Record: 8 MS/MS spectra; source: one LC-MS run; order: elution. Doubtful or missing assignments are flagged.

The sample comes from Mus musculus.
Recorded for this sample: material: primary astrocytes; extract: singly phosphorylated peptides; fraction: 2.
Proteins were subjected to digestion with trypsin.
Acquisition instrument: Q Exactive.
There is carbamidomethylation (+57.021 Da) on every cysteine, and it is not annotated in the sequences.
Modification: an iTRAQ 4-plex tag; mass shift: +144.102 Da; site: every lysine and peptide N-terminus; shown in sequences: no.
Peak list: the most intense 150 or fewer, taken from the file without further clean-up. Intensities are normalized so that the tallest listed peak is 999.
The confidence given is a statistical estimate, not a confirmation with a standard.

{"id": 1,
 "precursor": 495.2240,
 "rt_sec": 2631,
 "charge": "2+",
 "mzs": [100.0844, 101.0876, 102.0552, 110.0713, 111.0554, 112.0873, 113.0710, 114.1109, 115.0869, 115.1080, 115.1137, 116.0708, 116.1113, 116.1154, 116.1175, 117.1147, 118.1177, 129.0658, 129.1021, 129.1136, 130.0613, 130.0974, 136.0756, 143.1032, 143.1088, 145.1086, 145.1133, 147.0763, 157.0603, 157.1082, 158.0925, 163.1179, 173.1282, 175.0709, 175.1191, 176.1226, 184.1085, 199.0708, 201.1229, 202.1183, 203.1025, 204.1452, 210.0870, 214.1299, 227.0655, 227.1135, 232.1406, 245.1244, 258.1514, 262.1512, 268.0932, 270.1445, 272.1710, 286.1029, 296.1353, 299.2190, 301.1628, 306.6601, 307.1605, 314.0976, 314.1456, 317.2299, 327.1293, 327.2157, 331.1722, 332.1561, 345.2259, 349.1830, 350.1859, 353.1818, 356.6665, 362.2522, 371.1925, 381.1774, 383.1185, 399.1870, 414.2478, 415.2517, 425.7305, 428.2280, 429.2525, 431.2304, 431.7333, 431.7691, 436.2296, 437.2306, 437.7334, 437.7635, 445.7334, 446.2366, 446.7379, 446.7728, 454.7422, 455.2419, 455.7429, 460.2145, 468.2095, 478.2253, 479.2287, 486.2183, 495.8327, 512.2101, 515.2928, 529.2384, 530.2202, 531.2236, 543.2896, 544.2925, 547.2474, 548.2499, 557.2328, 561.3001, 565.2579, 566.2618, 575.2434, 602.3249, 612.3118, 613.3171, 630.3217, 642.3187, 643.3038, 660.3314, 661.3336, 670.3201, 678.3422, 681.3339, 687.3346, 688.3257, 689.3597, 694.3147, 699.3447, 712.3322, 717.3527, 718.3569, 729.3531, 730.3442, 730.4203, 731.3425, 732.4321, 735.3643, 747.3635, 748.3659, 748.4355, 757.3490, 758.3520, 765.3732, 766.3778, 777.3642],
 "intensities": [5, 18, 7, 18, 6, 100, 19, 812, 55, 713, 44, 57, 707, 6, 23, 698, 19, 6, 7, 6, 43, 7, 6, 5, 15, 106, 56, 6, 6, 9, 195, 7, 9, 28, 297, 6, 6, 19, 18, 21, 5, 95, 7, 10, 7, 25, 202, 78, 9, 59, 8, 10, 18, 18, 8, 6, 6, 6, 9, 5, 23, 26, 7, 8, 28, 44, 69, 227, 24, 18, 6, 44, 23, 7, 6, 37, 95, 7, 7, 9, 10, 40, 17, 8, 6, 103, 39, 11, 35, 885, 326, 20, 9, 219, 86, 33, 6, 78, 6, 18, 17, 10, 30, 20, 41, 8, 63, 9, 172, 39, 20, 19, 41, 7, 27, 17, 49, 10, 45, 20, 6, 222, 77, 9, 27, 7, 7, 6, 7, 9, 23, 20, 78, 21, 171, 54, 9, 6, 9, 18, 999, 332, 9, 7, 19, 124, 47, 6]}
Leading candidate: SIS(ph)ESSR (98%)
Calculated monoisotopic mass: 988.4348 Da
Mass error: -1.4 ppm
Explained intensity: 65%
Organism: Mus musculus
What each peak is:
102.0552	imm. E
112.0873	imm. R-NH3
114.1109	reporter
115.1080	reporter
115.1137	reporter
116.1113	reporter
116.1154	reporter
116.1175	reporter
117.1147	reporter
118.1177	reporter 13C
129.1136	imm. R
145.1086	tag ion
147.0763	int. SS-CO
157.0603	int. SS-H2O
157.1082	y1-H2O+
158.0925	y1-NH3+
175.0709	int. SS
175.1191	y1+
176.1226	y1+ 13C
204.1452	a1+
232.1406	b1+
245.1244	y2-NH3+
262.1512	y2+
317.2299	a2+
327.2157	b2-H2O+
331.1722	y3-H2O+
332.1561	y3-NH3+
345.2259	b2+
349.1830	y3+
350.1859	y3+ 13C
414.2478	b3-H3PO4+
415.2517	b3-H3PO4+ 13C
446.2366	precursor-H3PO4++
446.7379	precursor-H3PO4++ 13C
460.2145	y4-H2O+
478.2253	y4+
479.2287	y4+ 13C
486.2183	precursor-H2O++
543.2896	b4-H3PO4+
544.2925	b4-H3PO4+ 13C
547.2474	y5-H3PO4+
548.2499	y5-H3PO4+ 13C
630.3217	b5-H3PO4+
660.3314	y6-H3PO4+
661.3336	y6-H3PO4+ 13C
717.3527	b6-H3PO4+
718.3569	b6-H3PO4+ 13C

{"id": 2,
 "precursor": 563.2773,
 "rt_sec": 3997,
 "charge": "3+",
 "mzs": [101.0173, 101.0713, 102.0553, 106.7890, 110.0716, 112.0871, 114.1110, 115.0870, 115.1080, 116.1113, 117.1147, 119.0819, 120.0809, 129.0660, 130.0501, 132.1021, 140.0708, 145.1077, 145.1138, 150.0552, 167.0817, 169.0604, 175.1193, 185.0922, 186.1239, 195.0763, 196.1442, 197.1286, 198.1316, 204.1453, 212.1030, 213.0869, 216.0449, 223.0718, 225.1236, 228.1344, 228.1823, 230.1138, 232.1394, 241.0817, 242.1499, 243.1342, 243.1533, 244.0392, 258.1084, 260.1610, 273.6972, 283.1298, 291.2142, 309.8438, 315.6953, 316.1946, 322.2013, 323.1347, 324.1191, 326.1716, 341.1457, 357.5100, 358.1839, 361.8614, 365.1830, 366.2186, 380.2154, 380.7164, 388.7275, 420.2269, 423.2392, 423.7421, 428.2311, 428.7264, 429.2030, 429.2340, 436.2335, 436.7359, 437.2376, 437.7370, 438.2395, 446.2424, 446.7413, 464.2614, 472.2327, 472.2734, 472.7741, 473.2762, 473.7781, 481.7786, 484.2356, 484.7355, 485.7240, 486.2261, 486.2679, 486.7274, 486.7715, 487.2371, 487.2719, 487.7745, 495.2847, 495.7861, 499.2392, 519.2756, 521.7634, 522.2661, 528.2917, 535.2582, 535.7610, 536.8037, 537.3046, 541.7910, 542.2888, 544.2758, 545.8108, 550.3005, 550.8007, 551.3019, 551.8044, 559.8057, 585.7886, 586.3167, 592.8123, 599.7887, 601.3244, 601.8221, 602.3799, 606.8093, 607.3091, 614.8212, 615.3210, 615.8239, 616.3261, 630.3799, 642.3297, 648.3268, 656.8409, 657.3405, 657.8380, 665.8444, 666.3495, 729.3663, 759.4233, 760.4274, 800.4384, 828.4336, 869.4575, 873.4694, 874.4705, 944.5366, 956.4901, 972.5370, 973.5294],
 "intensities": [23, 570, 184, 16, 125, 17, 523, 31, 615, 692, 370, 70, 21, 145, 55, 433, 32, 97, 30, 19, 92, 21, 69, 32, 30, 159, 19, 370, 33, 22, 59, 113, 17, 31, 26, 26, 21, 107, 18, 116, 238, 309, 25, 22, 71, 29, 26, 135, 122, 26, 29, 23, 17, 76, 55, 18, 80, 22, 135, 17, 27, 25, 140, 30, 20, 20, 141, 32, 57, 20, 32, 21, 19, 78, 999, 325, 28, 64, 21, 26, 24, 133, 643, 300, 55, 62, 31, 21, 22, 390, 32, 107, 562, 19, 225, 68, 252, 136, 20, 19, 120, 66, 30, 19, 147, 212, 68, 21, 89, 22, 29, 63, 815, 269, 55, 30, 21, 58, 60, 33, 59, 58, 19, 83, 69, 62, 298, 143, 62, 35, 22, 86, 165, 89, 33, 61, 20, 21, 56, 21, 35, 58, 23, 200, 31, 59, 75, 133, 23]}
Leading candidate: S(ph)GSKENVQETQI (60%); or SGS(ph)KENVQETQI (35%)
Too few site-determining ions to place the modification firmly.
Organism: Mus musculus
What each peak is, assuming the first:
101.0713	imm. Q
102.0553	imm. E
114.1110	reporter
115.1080	reporter
116.1113	reporter
117.1147	reporter
132.1021	y1+
145.1077	tag ion
212.1030	int. TQ-H2O
228.1344	int. VQ
230.1138	int. TQ
242.1499	y2-H2O+
243.1342	y2-NH3+
243.1533	y2-H2O+ 13C
258.1084	int. QE
260.1610	y2+
315.6953	b4-H3PO4++
316.1946	b4-H3PO4++ 13C
358.1839	b3-H3PO4+
380.2154	b5-H3PO4++
380.7164	b5-H3PO4++ 13C
429.2030	b5++
437.2376	b6-H3PO4++
437.7370	b6-H3PO4++ 13C
438.2395	b6-H3PO4++ 13C2
486.2261	b6++
486.7274	b6++ 13C
486.7715	b7-H3PO4++
487.2719	b7-H3PO4++ 13C
487.7745	b7-H3PO4++ 13C2
535.7610	b7++
550.8007	b8-H3PO4++
551.3019	b8-H3PO4++ 13C
551.8044	b8-H3PO4++ 13C2
599.7887	b8++
615.3210	b9-H3PO4++
615.8239	b9-H3PO4++ 13C
616.3261	b9-H3PO4++ 13C2
630.3799	b4-H3PO4+
665.8444	b10-H3PO4++
666.3495	b10-H3PO4++ 13C
759.4233	b5-H3PO4+
760.4274	b5-H3PO4+ 13C
873.4694	b6-H3PO4+
874.4705	b6-H3PO4+ 13C
972.5370	b7-H3PO4+

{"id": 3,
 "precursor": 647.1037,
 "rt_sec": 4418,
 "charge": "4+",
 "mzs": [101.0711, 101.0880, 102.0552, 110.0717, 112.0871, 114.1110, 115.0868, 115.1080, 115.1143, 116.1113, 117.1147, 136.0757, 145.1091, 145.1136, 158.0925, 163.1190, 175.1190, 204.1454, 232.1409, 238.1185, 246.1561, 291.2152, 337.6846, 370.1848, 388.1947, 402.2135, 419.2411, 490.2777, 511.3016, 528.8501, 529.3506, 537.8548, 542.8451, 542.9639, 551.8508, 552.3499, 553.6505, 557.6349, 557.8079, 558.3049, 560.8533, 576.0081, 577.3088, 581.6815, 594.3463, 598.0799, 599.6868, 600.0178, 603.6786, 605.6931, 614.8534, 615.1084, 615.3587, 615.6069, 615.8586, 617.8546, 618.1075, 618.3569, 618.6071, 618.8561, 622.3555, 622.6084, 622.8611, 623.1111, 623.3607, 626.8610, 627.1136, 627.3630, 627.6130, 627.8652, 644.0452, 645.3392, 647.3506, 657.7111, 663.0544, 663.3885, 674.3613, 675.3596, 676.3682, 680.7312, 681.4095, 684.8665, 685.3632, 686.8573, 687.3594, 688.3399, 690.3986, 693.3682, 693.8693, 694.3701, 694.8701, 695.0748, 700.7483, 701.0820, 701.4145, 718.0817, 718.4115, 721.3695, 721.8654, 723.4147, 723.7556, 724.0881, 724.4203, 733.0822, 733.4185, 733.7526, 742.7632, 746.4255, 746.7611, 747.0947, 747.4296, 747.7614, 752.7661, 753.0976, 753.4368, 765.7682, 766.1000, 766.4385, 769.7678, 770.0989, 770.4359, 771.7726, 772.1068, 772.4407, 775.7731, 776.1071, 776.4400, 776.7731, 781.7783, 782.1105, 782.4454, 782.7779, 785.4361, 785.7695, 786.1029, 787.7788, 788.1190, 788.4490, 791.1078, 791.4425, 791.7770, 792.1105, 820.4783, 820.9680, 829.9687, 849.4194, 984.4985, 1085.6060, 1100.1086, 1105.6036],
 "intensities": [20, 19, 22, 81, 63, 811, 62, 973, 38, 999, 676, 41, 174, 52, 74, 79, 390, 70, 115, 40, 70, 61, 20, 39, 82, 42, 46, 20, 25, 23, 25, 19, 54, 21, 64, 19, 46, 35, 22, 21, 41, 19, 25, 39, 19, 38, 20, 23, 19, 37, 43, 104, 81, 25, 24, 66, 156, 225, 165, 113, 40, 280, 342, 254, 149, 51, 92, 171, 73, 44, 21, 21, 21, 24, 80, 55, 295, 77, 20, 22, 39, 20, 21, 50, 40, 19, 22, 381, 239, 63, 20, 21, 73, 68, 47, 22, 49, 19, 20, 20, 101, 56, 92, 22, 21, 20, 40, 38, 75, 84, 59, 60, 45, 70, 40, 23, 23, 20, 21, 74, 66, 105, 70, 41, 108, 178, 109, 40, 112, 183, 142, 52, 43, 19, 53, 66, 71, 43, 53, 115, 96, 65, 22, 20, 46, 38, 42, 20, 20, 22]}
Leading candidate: SS(ph)SLGKKPSSLGNRPSAPFR (55%); or SSS(ph)LGKKPSSLGNRPSAPFR (35%)
Too few site-determining ions to place the modification firmly.
Organism: Mus musculus
What each peak is, assuming the first:
112.0871	imm. R-NH3
114.1110	reporter
115.1080	reporter
115.1143	reporter
116.1113	reporter
117.1147	reporter
145.1091	tag ion
158.0925	y1-NH3+
175.1190	y1+
204.1454	a1+
232.1409	b1+
337.6846	y6++
388.1947	b3-H3PO4+
402.2135	y3-NH3+
419.2411	y3+
490.2777	y4+
551.8508	b7-H3PO4++
552.3499	b7-H3PO4++ 13C
557.8079	y10++
558.3049	y10++ 13C
577.3088	y5+
622.6084	precursor-H3PO4++++
622.8611	precursor-H3PO4++++ 13C
623.1111	precursor-H3PO4++++ 13C2
623.3607	precursor-H3PO4++++ 13C3
644.0452	y15+++
663.0544	y16+++
663.3885	y16+++ 13C
674.3613	y6+
675.3596	y6+ 13C
676.3682	y6+ 13C2
693.3682	y13++
693.8693	y13++ 13C
694.3701	y13++ 13C2
694.8701	y13++ 13C3
700.7483	y17+++
701.0820	y17+++ 13C
701.4145	y17+++ 13C2
984.4985	y9-NH3+

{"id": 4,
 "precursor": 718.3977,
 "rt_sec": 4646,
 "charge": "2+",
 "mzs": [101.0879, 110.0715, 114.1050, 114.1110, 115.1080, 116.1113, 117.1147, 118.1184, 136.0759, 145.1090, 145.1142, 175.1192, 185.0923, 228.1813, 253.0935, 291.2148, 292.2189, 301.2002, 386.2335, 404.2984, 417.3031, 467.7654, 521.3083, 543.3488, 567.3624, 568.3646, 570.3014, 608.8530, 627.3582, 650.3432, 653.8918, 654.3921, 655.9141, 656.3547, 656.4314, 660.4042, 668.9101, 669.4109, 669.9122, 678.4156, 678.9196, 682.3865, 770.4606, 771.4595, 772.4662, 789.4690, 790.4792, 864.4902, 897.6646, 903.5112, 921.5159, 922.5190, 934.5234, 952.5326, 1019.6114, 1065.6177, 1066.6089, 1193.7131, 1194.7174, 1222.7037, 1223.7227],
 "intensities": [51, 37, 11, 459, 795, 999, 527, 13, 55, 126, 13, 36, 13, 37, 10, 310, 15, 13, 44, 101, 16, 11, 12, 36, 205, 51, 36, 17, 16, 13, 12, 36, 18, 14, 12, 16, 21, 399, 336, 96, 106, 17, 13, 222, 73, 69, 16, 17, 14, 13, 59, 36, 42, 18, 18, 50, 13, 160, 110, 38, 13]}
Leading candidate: KGS(ph)LDYLK (99%)
Calculated monoisotopic mass: 1434.7849 Da
Mass error: -2.8 ppm
Explained intensity: 81%
Organism: Mus musculus
What each peak is:
114.1050	reporter
114.1110	reporter
115.1080	reporter
116.1113	reporter
117.1147	reporter
118.1184	reporter 13C
136.0759	imm. Y
145.1090	tag ion
291.2148	y1+
292.2189	y1+ 13C
386.2335	b5-H3PO4++
404.2984	y2+
417.3031	b1+
467.7654	b6-H3PO4++
543.3488	b3-H3PO4+
567.3624	y3+
568.3646	y3+ 13C
656.4314	b4-H3PO4+
669.4109	precursor-H3PO4++
669.9122	precursor-H3PO4++ 13C
682.3865	y4+
771.4595	b5-H3PO4+
772.4662	b5-H3PO4+ 13C
864.4902	y6-H3PO4+
921.5159	y7-H3PO4+
922.5190	y7-H3PO4+ 13C
934.5234	b6-H3PO4+

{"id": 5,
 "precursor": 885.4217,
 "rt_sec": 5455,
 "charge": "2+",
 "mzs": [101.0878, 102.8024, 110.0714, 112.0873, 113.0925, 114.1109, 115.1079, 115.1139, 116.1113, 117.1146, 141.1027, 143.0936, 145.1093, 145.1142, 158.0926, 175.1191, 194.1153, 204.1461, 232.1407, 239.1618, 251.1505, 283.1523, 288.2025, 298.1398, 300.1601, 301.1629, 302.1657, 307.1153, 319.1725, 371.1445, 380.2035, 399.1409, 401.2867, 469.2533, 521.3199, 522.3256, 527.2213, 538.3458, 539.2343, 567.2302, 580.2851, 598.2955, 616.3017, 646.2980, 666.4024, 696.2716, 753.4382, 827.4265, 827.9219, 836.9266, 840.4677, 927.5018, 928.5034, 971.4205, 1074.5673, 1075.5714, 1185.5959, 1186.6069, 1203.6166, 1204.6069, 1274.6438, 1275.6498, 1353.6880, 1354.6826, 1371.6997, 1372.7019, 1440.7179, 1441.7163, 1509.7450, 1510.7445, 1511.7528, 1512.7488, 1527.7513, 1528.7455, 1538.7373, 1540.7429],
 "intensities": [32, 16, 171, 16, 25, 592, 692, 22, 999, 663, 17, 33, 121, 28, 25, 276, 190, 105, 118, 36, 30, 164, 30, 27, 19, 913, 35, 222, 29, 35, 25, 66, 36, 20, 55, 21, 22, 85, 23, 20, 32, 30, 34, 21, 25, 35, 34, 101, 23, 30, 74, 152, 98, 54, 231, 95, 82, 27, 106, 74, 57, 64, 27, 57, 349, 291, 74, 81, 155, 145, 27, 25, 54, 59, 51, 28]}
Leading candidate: SS(ph)PAEFSSSQHLLR (99%)
Calculated monoisotopic mass: 1768.8267 Da
Mass error: +1.2 ppm
Explained intensity: 80%
Organism: Mus musculus
What each peak is:
110.0714	imm. H
112.0873	imm. R-NH3
114.1109	reporter
115.1079	reporter
115.1139	reporter
116.1113	reporter
117.1146	reporter
145.1093	tag ion
158.0926	y1-NH3+
175.1191	y1+
204.1461	a1+
232.1407	b1+
251.1505	int. HL
288.2025	y2+
298.1398	int. PAE
301.1629	b2-H3PO4+
302.1657	b2-H3PO4+ 13C
371.1445	a2+
399.1409	b2+
401.2867	y3+
469.2533	b4-H3PO4+
521.3199	y4-NH3+
522.3256	y4-NH3+ 13C
538.3458	y4+
539.2343	a4+
567.2302	b4+
598.2955	b5-H3PO4+
666.4024	y5+
696.2716	b5+
753.4382	y6+
840.4677	y7+
927.5018	y8+
928.5034	y8+ 13C
1074.5673	y9+
1075.5714	y9+ 13C
1185.5959	y10-H2O+
1186.6069	y10-H2O+ 13C
1203.6166	y10+
1274.6438	y11+
1275.6498	y11+ 13C
1353.6880	y12-H2O+
1354.6826	y12-NH3+
1371.6997	y12+
1372.7019	y12+ 13C
1440.7179	y13-H3PO4+
1441.7163	y13-H3PO4+ 13C

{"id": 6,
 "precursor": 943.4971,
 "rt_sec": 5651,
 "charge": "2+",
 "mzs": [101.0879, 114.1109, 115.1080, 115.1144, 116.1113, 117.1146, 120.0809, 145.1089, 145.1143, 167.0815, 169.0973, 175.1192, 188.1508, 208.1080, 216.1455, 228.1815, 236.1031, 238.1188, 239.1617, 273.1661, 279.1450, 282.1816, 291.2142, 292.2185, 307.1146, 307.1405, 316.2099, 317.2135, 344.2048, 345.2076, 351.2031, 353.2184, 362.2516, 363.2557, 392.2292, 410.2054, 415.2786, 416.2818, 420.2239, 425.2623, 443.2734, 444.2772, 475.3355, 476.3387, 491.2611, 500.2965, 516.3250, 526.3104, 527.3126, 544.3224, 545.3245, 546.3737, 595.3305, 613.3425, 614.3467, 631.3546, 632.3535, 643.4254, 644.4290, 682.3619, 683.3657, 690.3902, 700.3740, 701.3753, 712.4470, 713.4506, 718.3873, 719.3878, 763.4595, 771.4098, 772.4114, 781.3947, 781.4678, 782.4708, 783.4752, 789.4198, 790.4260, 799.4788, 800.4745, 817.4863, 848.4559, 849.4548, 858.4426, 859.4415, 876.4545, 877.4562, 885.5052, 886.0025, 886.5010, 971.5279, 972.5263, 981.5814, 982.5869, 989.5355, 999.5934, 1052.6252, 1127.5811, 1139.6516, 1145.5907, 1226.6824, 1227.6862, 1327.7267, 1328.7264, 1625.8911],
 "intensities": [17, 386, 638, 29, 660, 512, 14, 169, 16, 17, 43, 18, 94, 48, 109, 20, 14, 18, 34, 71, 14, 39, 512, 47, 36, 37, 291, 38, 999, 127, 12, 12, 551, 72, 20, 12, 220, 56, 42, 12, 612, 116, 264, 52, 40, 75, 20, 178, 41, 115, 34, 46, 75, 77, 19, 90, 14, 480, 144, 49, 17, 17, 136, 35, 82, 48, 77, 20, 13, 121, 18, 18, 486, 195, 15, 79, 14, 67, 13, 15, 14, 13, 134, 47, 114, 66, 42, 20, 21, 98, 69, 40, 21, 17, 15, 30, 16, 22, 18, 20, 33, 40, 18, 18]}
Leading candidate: AGAVTSSASLSS(ph)PALAK (95%); or AGAVTSSASLS(ph)SPALAK (5%)
Too few site-determining ions to place the modification firmly.
Calculated monoisotopic mass: 1884.9801 Da
Mass error: -0.3 ppm
Explained intensity: 85%
Organism: Mus musculus
What each peak is, assuming the first:
114.1109	reporter
115.1080	reporter
115.1144	reporter
116.1113	reporter
117.1146	reporter
145.1089	tag ion
169.0973	int. PA
188.1508	a1+
216.1455	b1+
273.1661	b2+
282.1816	int. PAL
291.2142	y1+
292.2185	y1+ 13C
316.2099	a3+
317.2135	a3+ 13C
344.2048	b3+
345.2076	b3+ 13C
353.2184	int. PALA
362.2516	y2+
363.2557	y2+ 13C
415.2786	a4+
416.2818	a4+ 13C
425.2623	b4-H2O+
443.2734	b4+
444.2772	b4+ 13C
475.3355	y3+
476.3387	y3+ 13C
500.2965	y9-H3PO4++
516.3250	a5+
526.3104	b5-H2O+
527.3126	b5-H2O+ 13C
544.3224	b5+
545.3245	b5+ 13C
546.3737	y4+
613.3425	b6-H2O+
614.3467	b6-H2O+ 13C
631.3546	b6+
632.3535	b6+ 13C
643.4254	y5+
644.4290	y5+ 13C
690.3902	a7+
700.3740	b7-H2O+
701.3753	b7-H2O+ 13C
712.4470	y6-H3PO4+
713.4506	y6-H3PO4+ 13C
718.3873	b7+
719.3878	b7+ 13C
771.4098	b8-H2O+
772.4114	b8-H2O+ 13C
789.4198	b8+
790.4260	b8+ 13C
799.4788	y7-H3PO4+
848.4559	a9+
849.4548	a9+ 13C
858.4426	b9-H2O+
859.4415	b9-H2O+ 13C
876.4545	b9+
877.4562	b9+ 13C
971.5279	b10-H2O+
972.5263	b10-H2O+ 13C
989.5355	b10+
999.5934	y9-H3PO4+
1145.5907	b12-H3PO4+

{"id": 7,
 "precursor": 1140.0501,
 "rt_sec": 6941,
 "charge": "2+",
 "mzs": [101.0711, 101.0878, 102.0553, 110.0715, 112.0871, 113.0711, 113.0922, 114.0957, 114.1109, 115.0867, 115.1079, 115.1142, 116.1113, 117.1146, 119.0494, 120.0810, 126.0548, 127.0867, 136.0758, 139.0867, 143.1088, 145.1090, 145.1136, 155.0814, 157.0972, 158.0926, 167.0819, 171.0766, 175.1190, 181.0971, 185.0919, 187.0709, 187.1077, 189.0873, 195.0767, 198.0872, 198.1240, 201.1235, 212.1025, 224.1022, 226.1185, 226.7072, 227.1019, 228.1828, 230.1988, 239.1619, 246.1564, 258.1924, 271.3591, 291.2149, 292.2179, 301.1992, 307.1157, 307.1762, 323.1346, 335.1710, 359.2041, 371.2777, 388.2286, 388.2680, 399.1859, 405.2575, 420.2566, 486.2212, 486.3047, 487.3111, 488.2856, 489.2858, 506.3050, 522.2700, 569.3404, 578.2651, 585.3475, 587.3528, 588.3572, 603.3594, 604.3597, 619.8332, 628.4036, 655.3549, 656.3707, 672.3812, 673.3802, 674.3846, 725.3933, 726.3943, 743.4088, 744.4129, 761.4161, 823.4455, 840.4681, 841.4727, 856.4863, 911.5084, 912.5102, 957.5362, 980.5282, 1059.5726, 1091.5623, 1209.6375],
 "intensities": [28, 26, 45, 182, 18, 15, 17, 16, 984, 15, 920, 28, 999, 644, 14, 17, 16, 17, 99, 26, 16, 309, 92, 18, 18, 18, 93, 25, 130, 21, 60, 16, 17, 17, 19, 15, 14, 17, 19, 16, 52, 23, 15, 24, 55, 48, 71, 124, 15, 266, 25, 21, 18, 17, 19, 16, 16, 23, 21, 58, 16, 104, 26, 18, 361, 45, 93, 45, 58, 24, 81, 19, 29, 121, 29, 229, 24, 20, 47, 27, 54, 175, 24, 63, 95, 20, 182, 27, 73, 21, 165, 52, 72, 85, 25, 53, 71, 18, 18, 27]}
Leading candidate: ILDTSSLT(ph)QSAPAS(ph)PTNK (60%); or ILDTSSLTQS(ph)APAS(ph)PTNK (35%)
Too few site-determining ions to place the modification firmly.
Organism: Mus musculus
What each peak is, assuming the first:
101.0711	imm. Q
114.1109	reporter
115.1079	reporter
115.1142	reporter
116.1113	reporter
117.1146	reporter
145.1090	tag ion
171.0766	int. TS-H2O
189.0873	int. TS
201.1235	int. SL
230.1988	a1+
258.1924	b1+
291.2149	y1+
292.2179	y1+ 13C
371.2777	b2+
388.2286	y2-NH3+
405.2575	y2+
486.3047	b3+
487.3111	b3+ 13C
506.3050	y3+
569.3404	b4-H2O+
585.3475	y4-H2O+
587.3528	b4+
588.3572	b4+ 13C
603.3594	y4+
604.3597	y4+ 13C
656.3707	b5-H2O+
672.3812	y5-H3PO4+
673.3802	y5-H3PO4+ 13C
674.3846	b5+
743.4088	b6-H2O+
744.4129	b6-H2O+ 13C
761.4161	b6+
840.4681	y7-H3PO4+
841.4727	y7-H3PO4+ 13C
856.4863	b7-H2O+
911.5084	y8-H3PO4+
912.5102	y8-H3PO4+ 13C
957.5362	b8-H3PO4+

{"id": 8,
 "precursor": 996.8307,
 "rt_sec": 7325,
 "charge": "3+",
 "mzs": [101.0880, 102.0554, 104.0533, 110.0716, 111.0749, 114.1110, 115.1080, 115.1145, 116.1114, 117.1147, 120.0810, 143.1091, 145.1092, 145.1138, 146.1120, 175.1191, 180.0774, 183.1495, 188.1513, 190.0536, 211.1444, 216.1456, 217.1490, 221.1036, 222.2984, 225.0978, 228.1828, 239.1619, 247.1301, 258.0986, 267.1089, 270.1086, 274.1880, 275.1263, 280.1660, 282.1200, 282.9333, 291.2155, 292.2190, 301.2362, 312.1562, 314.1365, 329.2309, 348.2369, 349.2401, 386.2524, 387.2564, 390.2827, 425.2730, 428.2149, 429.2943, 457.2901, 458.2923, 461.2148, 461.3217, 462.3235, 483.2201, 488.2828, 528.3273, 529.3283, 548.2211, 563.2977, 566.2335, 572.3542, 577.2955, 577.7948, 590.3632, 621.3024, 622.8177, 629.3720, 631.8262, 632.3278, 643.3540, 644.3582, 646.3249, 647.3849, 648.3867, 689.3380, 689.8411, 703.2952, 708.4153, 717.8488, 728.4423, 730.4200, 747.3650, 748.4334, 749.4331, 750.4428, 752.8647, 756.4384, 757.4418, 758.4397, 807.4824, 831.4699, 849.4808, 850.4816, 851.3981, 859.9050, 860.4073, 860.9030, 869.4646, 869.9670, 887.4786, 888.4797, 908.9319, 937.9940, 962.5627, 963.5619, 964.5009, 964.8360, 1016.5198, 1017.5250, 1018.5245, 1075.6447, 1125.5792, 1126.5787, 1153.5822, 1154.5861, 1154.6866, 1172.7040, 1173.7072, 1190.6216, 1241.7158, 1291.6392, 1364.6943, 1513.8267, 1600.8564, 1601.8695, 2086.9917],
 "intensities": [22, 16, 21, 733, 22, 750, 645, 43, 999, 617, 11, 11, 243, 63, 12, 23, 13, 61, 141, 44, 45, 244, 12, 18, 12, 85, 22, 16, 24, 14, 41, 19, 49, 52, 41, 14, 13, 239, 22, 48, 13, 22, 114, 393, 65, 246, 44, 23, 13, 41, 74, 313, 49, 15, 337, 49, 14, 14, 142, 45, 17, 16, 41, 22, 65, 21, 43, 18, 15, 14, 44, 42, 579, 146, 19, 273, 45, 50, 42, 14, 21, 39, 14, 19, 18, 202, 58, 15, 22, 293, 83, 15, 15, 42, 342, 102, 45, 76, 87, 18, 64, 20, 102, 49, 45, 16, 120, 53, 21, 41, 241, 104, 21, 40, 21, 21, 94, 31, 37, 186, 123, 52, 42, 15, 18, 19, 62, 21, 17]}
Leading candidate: ALGAADLMEHHSGSQS(ph)PLLTTGELGK (95%)
Calculated monoisotopic mass: 2987.4667 Da
Mass error: +1.2 ppm
Explained intensity: 91%
Organism: Mus musculus
What each peak is:
102.0554	imm. E
104.0533	imm. M
110.0716	imm. H
111.0749	imm. H 13C
114.1110	reporter
115.1080	reporter
115.1145	reporter
116.1114	reporter
117.1147	reporter
145.1092	tag ion
146.1120	tag ion 13C
183.1495	int. PL-CO
188.1513	a1+
211.1444	int. PL
216.1456	b1+
217.1490	b1+ 13C
225.0978	int. HS
247.1301	int. HH-CO
267.1089	int. EH
274.1880	y1-NH3+
275.1263	int. HH
282.1200	int. HSG
291.2155	y1+
292.2190	y1+ 13C
301.2362	a2+
329.2309	b2+
348.2369	y2+
349.2401	y2+ 13C
386.2524	b3+
387.2564	b3+ 13C
425.2730	int. PLLT
429.2943	a4+
457.2901	b4+
458.2923	b4+ 13C
461.3217	y3+
462.3235	y3+ 13C
528.3273	b5+
529.3283	b5+ 13C
572.3542	y4-H2O+
577.2955	b10++
577.7948	b10++ 13C
590.3632	y4+
629.3720	y5-H2O+
643.3540	b6+
644.3582	b6+ 13C
647.3849	y5+
648.3867	y5+ 13C
689.3380	b12++
689.8411	b12++ 13C
717.8488	b13++
728.4423	a7+
730.4200	y6-H2O+
748.4334	y6+
749.4331	y6+ 13C
750.4428	y6+ 13C2
756.4384	b7+
757.4418	b7+ 13C
758.4397	b7+ 13C2
831.4699	y7-H2O+
849.4808	y7+
850.4816	y7+ 13C
859.9050	b16-H3PO4++
860.4073	b16-H3PO4++ 13C
860.9030	b16-H3PO4++ 13C2
869.4646	b8-H2O+
887.4786	b8+
888.4797	b8+ 13C
937.9940	y17-H3PO4++
962.5627	y8+
963.5619	y8+ 13C
1016.5198	b9+
1017.5250	b9+ 13C
1018.5245	b9+ 13C2
1075.6447	y9+
1125.5792	a10+
1126.5787	a10+ 13C
1153.5822	b10+
1154.5861	b10+ 13C
1154.6866	y10-H2O+
1172.7040	y10+
1173.7072	y10+ 13C
1241.7158	y11-H3PO4+
1513.8267	y14-H3PO4+
1600.8564	y15-H3PO4+
1601.8695	y15-H3PO4+ 13C